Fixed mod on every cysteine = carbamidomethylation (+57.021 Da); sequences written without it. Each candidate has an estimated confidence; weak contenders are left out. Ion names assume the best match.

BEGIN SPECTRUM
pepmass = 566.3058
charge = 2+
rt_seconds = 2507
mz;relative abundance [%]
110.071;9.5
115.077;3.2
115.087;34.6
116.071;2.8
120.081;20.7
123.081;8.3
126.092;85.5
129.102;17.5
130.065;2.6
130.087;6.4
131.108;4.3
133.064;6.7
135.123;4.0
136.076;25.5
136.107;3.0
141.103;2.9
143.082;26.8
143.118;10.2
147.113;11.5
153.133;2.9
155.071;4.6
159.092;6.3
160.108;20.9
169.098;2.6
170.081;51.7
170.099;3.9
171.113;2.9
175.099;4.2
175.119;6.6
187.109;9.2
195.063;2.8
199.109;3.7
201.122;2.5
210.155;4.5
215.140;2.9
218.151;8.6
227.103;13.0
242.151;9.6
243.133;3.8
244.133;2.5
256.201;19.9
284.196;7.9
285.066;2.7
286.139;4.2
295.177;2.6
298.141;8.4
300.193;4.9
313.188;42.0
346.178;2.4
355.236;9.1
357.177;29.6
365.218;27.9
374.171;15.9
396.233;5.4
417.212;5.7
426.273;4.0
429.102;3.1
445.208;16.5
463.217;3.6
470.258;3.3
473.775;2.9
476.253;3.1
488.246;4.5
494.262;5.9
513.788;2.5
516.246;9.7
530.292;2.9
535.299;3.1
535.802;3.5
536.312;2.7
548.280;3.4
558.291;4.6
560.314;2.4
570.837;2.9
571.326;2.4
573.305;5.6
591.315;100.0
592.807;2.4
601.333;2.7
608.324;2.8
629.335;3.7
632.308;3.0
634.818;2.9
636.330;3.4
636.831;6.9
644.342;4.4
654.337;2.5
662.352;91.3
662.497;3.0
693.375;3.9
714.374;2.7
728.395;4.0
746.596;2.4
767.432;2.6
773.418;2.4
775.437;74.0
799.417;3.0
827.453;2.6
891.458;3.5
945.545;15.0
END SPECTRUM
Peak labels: 147.113 = y_1 +K, 218.151 = y_2 +A, 365.218 = y_3 +F, 494.262 = y_4 +E, 591.315 = y_5 +P, 662.352 = y_6 +A, 775.437 = y_7 +L, 143.082 = b_2 +AA, 357.177 = b_3 +K(+86.00), 470.258 = b_4 +L, 129.102 = y_1-18, 130.087 = y_1-17, 201.122 = y_2-17, 476.253 = y_4-18, 573.305 = y_5-18, 644.342 = y_6-18, 115.087 = a_2, 141.103 = int(AP-28), 169.098 = int(AP), 199.109 = int(PE-28), 227.103 = int(PE), 286.139 = int(AK(+86.00)), 298.141 = int(APE), 374.171 = int(PEF), 445.208 = int(APEF), 120.081 = Imm-F
First choice: AAK(+86.00)LAPEFAK
Match probability: 99%
PTMs: malonylation on K3
Formula: C52H82N12O16
Theoretical neutral mass: 1130.5972 Da
Precursor mass error: -0.1 ppm
Explained intensity: 50%
Bonds covered: 8 of 9
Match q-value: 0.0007
Order not shown by the fragments: none

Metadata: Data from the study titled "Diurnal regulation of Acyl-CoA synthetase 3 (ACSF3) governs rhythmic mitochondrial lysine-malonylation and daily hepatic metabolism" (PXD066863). The biological material was derived from Mus musculus. The digest was prepared with trypsin. The instrument was Orbitrap Exploris 480, and the fragmentation method was HCD.